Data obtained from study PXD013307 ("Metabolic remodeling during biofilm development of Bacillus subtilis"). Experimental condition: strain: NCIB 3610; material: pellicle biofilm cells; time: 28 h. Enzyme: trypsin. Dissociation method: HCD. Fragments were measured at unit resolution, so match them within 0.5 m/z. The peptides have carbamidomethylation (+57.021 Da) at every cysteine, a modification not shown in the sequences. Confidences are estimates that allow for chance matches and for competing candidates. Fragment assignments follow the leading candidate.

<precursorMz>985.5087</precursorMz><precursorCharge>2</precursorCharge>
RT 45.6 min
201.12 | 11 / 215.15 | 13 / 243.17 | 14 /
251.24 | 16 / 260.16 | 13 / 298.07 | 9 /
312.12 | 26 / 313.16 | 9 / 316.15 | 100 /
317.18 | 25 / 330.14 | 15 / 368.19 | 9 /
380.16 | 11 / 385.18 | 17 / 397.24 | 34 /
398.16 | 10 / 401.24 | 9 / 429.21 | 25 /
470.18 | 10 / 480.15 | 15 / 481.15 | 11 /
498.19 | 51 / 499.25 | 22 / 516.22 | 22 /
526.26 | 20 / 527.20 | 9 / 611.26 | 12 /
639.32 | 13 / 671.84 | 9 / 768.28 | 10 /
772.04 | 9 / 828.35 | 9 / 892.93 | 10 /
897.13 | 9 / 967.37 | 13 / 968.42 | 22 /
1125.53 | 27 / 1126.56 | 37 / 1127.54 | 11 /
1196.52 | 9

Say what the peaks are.
260.16 is y2+ +LK, 397.24 is y3+ +H, 526.26 is y4+ +E, 639.32 is y5+ +L, 768.28 is y6+ +E, 967.37 is y8+ +AQ, 1125.53 is y10+ +GT, 892.93 is y16++, 316.15 is b3+ +SVE, 429.21 is b4+ +L, 516.22 is b5+ +S, 243.17 is y2-NH3+, 380.16 is y3-NH3+, 298.07 is b3-H2O+, 498.19 is b5-H2O+, 611.26 is b6-H2O+, 401.24 is a4+, 828.35 is y15++ or b8-NH3+, 398.16 is y3+ isotope, 499.25 is b5-H2O+ isotope, 527.20 is y4+ isotope

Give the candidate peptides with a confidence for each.
SVELSITDGTAQELEHLK - 0.99

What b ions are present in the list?
b3, b4 and b5.

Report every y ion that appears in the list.
y2, y3, y4, y5, y6, y8, y10 and y16.

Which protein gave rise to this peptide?
SPbeta prophage-derived uncharacterized protein YopH (yopH, O31930), residues 119 to 136.